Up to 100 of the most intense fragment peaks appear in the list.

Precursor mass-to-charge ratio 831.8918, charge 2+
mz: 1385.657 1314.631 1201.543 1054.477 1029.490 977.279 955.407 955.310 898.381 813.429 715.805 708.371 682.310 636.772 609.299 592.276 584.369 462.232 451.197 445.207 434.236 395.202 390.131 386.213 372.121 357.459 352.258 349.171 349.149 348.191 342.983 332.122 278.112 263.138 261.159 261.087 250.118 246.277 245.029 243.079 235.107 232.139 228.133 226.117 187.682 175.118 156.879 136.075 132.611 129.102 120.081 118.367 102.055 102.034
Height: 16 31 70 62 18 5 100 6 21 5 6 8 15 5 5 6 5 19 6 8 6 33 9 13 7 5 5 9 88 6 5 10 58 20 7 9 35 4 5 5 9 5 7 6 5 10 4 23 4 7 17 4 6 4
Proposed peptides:
1. NYALFVGSEATDYGR | 99%
Formula: C74H107N19O25; Precursor mass error: +0.3 ppm; Cleavages seen: 10 of 14; From protein: Reticulocalbin-3 (LOC116294961, A0A6P8HQ76); Position in protein: 289-303; Precursor neutral mass: 1661.769 Da; Order not fixed by the main ion series: N1-Y2, S8-E9, A10-D12
Fragment matches: y1 (175.118), y2 (232.139), y3 (395.202), y6 (682.310), y8 (898.381), y9 (955.407), y10 (1054.477), y11 (1201.543), y12 (1314.631), y13 (1385.657), b2 (278.112), b3 (349.149), b4 (462.232), b5 (609.299), b6 (708.371), b2-NH3 (261.087), b3-NH3 (332.122), b4-NH3 (445.207), b5-NH3 (592.276), a2 (250.118), a4 (434.236), int YA (235.107), int LF (261.159), int YAL (348.191), E immonium (102.055), F immonium (120.081), Y immonium (136.075)

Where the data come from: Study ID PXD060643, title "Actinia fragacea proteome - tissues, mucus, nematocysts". Material from Actinia fragacea was analysed. Digestion protease: trypsin. Acquisition instrument: Q Exactive HF.